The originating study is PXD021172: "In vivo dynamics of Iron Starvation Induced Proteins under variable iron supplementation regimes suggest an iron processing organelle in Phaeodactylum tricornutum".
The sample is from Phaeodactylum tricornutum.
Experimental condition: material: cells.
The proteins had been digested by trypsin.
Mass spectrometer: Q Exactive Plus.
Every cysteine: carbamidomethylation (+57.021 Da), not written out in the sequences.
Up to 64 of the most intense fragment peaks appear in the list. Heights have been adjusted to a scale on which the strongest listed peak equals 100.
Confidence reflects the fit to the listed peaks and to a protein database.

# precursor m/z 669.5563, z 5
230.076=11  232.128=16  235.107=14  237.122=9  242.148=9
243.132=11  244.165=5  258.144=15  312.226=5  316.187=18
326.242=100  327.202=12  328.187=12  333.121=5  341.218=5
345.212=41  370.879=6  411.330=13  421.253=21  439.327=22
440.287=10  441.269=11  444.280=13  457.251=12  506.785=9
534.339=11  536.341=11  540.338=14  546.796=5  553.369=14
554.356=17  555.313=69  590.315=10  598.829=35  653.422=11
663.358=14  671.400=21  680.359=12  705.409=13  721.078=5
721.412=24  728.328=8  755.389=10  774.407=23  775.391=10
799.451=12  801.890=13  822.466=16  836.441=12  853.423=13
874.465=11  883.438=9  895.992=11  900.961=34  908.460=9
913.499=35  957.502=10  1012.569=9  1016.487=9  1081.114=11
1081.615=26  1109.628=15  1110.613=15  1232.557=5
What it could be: {"VVLEKFDIELAHGGYELAYSPVNQHIFVR": "99%"}
Modifications: none; Calculated monoisotopic mass: 3342.7401 Da; Mass error: +1.5 ppm; Bond coverage: 14 of 28; Source protein: Iron starvation induced protein (ISIP1, B7GA90); Protein's organism: Phaeodactylum tricornutum; Measured neutral mass: 3342.745 Da; Order taken from the database: V1-L3, K5-Y15, F27-R29
Ions assigned: 312.226: b3, 421.253: y3, 441.269: b4, 457.251: y7++, 506.785: y8++, 534.339: y4, 546.796: y9-NH3++, 555.313: y9++, 590.315: y10-NH3++, 598.829: y10++, 671.400: y5, 680.359: y11++, 799.451: y6, 836.441: b15++, 900.961: b16++, 913.499: y7, 957.502: b17++, 1012.569: y8, 1109.628: y9